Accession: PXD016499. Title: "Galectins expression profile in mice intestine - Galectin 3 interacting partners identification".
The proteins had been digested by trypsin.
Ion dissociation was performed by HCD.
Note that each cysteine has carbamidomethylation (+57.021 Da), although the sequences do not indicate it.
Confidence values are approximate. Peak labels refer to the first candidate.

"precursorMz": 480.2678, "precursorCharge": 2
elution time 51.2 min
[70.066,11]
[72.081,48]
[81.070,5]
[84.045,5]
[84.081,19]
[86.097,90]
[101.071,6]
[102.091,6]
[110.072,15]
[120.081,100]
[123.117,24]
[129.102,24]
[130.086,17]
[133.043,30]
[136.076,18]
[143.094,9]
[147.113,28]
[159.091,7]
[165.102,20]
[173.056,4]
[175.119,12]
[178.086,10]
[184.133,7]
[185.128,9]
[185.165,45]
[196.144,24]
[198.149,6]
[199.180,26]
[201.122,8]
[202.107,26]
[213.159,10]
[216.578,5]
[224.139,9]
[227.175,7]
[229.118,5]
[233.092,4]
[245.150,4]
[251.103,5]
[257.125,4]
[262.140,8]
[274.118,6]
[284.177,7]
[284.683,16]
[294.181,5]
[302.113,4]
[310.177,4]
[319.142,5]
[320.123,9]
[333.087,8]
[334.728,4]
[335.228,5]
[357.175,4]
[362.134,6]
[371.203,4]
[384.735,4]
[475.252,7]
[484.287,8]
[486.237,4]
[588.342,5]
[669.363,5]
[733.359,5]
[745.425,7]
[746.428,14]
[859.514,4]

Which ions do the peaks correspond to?
y1 = 147.113, y2 = 310.177, y5 = 733.359, b2 = 227.175, y1-H2O = 129.102, y1-NH3 = 130.086, y5-CH4SO = 669.363, a2 = 199.180, imm. K-NH3 = 84.081, imm. L/I = 86.097, imm. Y = 136.076

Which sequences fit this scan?
LIIYM[Oxidation]YK [90%]

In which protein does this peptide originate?
Interleukin-18 (Il18, P70380), residues 81 to 87.

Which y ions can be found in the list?
y1, y2 and y5.

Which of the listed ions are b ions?
b2.